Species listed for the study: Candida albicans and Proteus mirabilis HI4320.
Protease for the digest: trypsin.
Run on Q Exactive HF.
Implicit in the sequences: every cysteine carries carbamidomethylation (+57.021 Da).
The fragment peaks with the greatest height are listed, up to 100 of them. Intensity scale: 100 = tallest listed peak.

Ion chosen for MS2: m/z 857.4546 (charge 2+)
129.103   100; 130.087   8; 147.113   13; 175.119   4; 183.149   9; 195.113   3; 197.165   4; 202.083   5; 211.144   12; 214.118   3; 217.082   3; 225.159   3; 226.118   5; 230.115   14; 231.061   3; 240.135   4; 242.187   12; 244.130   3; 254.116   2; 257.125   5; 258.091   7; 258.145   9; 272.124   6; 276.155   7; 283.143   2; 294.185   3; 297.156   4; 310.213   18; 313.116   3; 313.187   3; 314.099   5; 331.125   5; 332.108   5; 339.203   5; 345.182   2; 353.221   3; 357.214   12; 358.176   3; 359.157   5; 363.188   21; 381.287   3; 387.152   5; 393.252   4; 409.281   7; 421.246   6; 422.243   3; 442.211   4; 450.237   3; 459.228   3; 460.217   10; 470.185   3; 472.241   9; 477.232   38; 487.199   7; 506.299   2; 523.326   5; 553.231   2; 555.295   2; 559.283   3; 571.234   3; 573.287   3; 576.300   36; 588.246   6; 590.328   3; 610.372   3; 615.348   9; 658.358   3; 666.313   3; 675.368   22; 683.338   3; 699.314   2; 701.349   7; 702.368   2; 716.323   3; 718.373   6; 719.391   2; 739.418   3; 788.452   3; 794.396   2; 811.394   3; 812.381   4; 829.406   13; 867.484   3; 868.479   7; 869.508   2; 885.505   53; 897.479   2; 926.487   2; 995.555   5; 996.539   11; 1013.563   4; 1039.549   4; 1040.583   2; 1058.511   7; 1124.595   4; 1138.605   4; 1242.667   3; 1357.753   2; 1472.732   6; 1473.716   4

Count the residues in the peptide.
It has 15 residues.

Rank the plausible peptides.
LKDDTQQPIVVNSEK
ID confidence: very high

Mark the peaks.
147.11 -> y1 +K; 276.16 -> y2 +E; 363.19 -> y3 +S; 477.23 -> y4 +N; 576.30 -> y5 +V; 675.37 -> y6 +V; 788.45 -> y7 +I; 885.51 -> y8 +P; 1013.56 -> y9 +Q; 1242.67 -> y11 +TQ; 1472.73 -> y13 +DD; 242.19 -> b2 +LK; 357.21 -> b3 +D; 472.24 -> b4 +D; 573.29 -> b5 +T; 701.35 -> b6 +Q; 829.41 -> b7 +Q; 1039.55 -> b9 +PI; 1138.61 -> b10 +V; 129.10 -> y1-H2O; 130.09 -> y1-NH3; 258.15 -> y2-H2O; 868.48 -> y8-NH3; 995.56 -> y9-H2O; 996.54 -> y9-NH3; 1124.60 -> y10-NH3; 225.16 -> b2-NH3; 339.20 -> b3-H2O; 683.34 -> b6-H2O; 811.39 -> b7-H2O; 812.38 -> b7-NH3; 183.15 -> internal PI-CO; 202.08 -> internal NS; 211.14 -> internal PI; 214.12 -> internal VN; 217.08 -> internal DT; 226.12 -> internal QP; 230.12 -> internal TQ; 231.06 -> internal DD; 244.13 -> internal KD; 257.13 -> internal QQ; 310.21 -> internal PIV; 313.12 -> internal NSE-H2O; 313.19 -> internal VVN; 314.10 -> internal DDT-H2O; 331.13 -> internal NSE; 332.11 -> internal DDT; 359.16 -> internal KDD; 409.28 -> internal PIVV; 523.33 -> internal PIVVN

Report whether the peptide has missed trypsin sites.
The missed-cleavage count is 1, with no cut after K2.

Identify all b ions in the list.
b2, b3, b4, b5, b6, b7, b9 and b10.